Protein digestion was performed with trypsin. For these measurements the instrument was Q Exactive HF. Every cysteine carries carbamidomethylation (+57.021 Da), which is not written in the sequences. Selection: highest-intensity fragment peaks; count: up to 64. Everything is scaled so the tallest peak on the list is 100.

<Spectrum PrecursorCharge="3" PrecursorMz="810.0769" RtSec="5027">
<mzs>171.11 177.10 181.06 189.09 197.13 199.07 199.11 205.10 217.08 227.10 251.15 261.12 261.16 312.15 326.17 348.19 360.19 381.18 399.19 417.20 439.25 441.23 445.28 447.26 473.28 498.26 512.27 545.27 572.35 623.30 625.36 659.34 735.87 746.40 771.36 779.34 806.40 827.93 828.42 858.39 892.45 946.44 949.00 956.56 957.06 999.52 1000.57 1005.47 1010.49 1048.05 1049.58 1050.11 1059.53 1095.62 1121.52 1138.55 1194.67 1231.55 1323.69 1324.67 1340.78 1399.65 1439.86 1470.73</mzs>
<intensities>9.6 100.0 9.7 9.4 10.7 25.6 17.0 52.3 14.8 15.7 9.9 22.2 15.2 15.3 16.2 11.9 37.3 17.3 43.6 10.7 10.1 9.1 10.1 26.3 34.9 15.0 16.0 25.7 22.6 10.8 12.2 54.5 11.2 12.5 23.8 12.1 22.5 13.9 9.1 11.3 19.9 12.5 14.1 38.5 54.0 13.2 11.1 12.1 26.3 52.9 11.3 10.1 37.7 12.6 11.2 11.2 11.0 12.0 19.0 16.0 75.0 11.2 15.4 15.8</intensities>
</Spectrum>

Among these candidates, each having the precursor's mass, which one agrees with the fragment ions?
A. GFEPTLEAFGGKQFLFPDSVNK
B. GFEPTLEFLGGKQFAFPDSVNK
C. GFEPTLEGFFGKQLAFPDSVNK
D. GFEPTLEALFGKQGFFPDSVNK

GFEPTLEALFGKQGFFPDSVNK, candidate D. Count the b and y ions that match: 10 for A, 10 for B, 10 for C and 14 for D.

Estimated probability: 0.99
Annotated peaks: 177.10 = a2, 205.10 = b2, 261.16 = y2, 399.19 = int PDSV, 441.23 = int EPTL, 447.26 = y4, 512.27 = int PTLEA, 659.34 = y6, 735.87 = y13^2+, 806.40 = y7, 827.93 = y15^2+, 892.45 = y16^2+, 949.00 = y17^2+, 999.52 = y18^2+, 1010.49 = y9, 1048.05 = y19^2+, 1121.52 = y10-17, 1138.55 = y10, 1470.73 = y13